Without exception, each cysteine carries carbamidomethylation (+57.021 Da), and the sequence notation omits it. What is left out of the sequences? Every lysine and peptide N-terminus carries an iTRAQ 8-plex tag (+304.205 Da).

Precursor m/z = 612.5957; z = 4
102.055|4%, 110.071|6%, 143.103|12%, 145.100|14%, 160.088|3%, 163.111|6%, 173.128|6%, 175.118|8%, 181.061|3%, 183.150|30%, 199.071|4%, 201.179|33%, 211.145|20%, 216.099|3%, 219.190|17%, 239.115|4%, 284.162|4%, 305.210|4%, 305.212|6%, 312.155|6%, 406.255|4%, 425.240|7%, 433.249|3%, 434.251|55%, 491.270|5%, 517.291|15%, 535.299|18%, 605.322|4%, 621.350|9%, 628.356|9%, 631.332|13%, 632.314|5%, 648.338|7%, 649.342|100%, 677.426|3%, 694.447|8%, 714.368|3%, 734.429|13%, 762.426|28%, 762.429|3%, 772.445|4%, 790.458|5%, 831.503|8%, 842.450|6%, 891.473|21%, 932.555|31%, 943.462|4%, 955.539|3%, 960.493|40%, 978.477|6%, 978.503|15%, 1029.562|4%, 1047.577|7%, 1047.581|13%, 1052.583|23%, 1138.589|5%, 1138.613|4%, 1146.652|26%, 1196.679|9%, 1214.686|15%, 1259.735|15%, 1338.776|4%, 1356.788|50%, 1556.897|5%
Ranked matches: {"ETNLESLPLVDTHSKR": "99%"}
Modified residues: only the fixed ones
Theoretical neutral mass: 2446.3641 Da
Precursor error: -4.3 ppm
Matched intensity: 68%
Bond coverage: 14 of 15
Residues the ladder does not order: S14-K15
Fragment ions:
175.118,y1 +R
694.447,y3 +SK
831.503,y4 +H
932.555,y5 +T
1047.581,y6 +D
1146.652,y7 +V
1259.735,y8 +L
1356.788,y9 +P
1556.897,y11 +SL
434.251,b1 +E
535.299,b2 +T
649.342,b3 +N
762.429,b4 +L
891.473,b5 +E
978.503,b6 +S
677.426,y3-NH3
1029.562,y6-H2O
1338.776,y9-H2O
517.291,b2-H2O
631.332,b3-H2O
632.314,b3-NH3
960.493,b6-H2O
406.255,a1
621.350,a3
734.429,a4
183.150,int LP-CO
211.145,int LP
216.099,int TN
239.115,int TH
425.240,int PLVD
102.055,immonium E
110.071,immonium H
305.212,tag ion

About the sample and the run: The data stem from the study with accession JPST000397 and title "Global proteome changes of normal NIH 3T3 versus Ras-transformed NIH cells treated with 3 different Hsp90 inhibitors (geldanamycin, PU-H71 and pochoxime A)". Source organism: Mus musculus. Cell pellets after 24 h inhibitor or DMSO treatment; tryptic digestion, iTRAQ 8-plex labelling, peptide fractionation, LC-MS/MS on TripleTOF 5600, quantification with ProteinPilot. Recorded for this sample: material: cultured fibroblast cells; time: 24 h treatment; medium: DMEM with 10% fetal bovine serum; mixed in run: normal NIH-3T3 and Ras-transformed NIH-3T3 cells treated with vehicle (DMSO), geldanamycin, PU-H71 or pochoxime A. The proteins underwent trypsin digestion. Analysis was carried out on TripleTOF 5600.